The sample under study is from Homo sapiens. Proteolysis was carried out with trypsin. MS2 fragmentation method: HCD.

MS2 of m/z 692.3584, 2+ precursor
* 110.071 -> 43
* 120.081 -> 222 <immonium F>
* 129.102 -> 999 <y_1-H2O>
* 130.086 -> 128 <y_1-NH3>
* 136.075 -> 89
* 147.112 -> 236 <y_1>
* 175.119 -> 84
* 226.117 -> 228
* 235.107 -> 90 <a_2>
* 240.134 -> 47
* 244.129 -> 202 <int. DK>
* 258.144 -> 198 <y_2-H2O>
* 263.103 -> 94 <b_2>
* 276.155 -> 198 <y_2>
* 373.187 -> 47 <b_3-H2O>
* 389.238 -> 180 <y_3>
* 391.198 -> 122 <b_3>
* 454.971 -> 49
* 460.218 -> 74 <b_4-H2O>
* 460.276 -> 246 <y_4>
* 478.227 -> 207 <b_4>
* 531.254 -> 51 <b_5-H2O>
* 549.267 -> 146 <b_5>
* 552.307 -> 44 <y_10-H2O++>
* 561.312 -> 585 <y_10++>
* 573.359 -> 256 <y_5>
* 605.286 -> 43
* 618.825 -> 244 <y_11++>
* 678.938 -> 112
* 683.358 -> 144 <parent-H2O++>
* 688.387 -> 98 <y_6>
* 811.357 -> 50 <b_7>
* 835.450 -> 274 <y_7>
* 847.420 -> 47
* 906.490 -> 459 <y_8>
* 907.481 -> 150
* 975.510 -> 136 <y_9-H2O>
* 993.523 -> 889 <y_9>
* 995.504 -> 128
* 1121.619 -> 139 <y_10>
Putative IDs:
#1 FDKSAFDIALEK	0.99
Precursor mass error: -4.3 ppm | Matched intensity: 87% | Bonds covered: 11 of 11 | Protein match: GA-binding protein subunit beta-2 (GABPB2, Q8TAK5) | Residues: 136-147